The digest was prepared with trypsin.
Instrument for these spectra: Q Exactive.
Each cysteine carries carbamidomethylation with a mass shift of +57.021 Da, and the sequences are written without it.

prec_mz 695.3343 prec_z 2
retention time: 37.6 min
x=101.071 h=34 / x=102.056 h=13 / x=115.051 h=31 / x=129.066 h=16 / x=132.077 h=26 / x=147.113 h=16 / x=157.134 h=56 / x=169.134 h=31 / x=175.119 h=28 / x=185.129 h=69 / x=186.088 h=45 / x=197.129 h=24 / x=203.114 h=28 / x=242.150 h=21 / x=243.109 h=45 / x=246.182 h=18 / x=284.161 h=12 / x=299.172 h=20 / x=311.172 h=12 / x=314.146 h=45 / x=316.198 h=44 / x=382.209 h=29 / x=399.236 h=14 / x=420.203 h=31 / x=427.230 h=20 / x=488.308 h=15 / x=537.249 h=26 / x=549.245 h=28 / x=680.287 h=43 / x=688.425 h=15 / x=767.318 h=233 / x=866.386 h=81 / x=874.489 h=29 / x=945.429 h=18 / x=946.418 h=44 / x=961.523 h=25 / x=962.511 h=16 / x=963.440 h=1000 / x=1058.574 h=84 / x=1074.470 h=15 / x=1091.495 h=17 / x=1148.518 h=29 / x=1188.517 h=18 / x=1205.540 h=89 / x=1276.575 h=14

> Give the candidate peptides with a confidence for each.
LAGGQPVSMENMR
How sure: firm

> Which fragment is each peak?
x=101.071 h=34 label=imm. Q / x=102.056 h=13 label=imm. E / x=115.051 h=31 label=int. GG / x=129.066 h=16 label=int. AG / x=132.077 h=26 label=? / x=147.113 h=16 label=? / x=157.134 h=56 label=a2+ / x=169.134 h=31 label=int. PV-CO / x=175.119 h=28 label=y1+ / x=185.129 h=69 label=b2+ / x=186.088 h=45 label=int. GQ / x=197.129 h=24 label=int. PV / x=203.114 h=28 label=? / x=242.150 h=21 label=b3+ / x=243.109 h=45 label=int. GGQ / x=246.182 h=18 label=? / x=284.161 h=12 label=int. PVS / x=299.172 h=20 label=b4+ / x=311.172 h=12 label=? / x=314.146 h=45 label=int. AGGQ / x=316.198 h=44 label=? / x=382.209 h=29 label=int. GQPV / x=399.236 h=14 label=a5+ / x=420.203 h=31 label=y3+ / x=427.230 h=20 label=b5+ / x=488.308 h=15 label=? / x=537.249 h=26 label=y9-H2O++ / x=549.245 h=28 label=y4+ / x=680.287 h=43 label=y5+ / x=688.425 h=15 label=? / x=767.318 h=233 label=y6+ / x=866.386 h=81 label=y7+ / x=874.489 h=29 label=? / x=945.429 h=18 label=y8-H2O+ / x=946.418 h=44 label=y8-NH3+ / x=961.523 h=25 label=? / x=962.511 h=16 label=? / x=963.440 h=1000 label=y8+ / x=1058.574 h=84 label=? / x=1074.470 h=15 label=y9-NH3+ / x=1091.495 h=17 label=y9+ / x=1148.518 h=29 label=y10+ / x=1188.517 h=18 label=y11-NH3+ / x=1205.540 h=89 label=y11+ / x=1276.575 h=14 label=y12+

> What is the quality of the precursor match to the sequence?
Against the calculated m/z of 695.3343, the error is 0.0 ppm.

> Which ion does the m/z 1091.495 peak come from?
Ion: y9+. m/z: 1091.495. Corresponds to the last 9 residues (QPVSMENMR), charge 1+.

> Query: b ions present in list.
b2, b3, b4 and b5.